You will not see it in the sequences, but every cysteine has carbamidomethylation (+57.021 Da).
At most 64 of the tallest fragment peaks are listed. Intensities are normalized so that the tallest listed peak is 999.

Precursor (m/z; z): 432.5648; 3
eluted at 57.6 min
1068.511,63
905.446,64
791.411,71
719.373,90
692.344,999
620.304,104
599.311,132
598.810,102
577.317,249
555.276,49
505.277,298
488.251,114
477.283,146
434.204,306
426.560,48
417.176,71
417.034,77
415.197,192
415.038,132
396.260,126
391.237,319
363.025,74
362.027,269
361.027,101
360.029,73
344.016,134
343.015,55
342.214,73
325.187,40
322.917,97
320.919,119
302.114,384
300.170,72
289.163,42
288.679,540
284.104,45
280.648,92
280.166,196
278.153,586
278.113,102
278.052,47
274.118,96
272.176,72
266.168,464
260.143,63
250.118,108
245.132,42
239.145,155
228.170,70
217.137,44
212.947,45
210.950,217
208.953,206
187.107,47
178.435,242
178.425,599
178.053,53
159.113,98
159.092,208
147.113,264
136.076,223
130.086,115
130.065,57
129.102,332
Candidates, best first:
1. VKNYVDWIMK: 99%
Modified residues: none; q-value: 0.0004; Taxon: Homo sapiens; Order taken from the database: none
Annotation:
m/z 129.10: y1-18
m/z 130.09: y1-17
m/z 136.08: Y immonium
m/z 147.11: y1
m/z 159.09: W immonium
m/z 228.17: b2
m/z 260.14: y2-18
m/z 278.15: y2
m/z 280.65: y4-17(2+)
m/z 289.16: y4(2+)
m/z 325.19: b3-17
m/z 342.21: b3
m/z 391.24: y3
m/z 415.20: internal DWI
m/z 426.56: p-18(3+)
m/z 477.28: a4
m/z 488.25: b4-17
m/z 505.28: b4
m/z 577.32: y4
m/z 598.81: y9(2+)
m/z 599.31: y9(2+) isotope
m/z 692.34: y5
m/z 719.37: b6
m/z 791.41: y6
m/z 905.45: b7
m/z 1068.51: y8

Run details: Derived from Homo sapiens. Conditions of this sample: material: synovial fluid, immunoprecipitated; clinical group: rheumatoid arthritis. Digest: trypsin. Acquisition details: instrument Orbitrap Fusion Lumos, fragmentation HCD.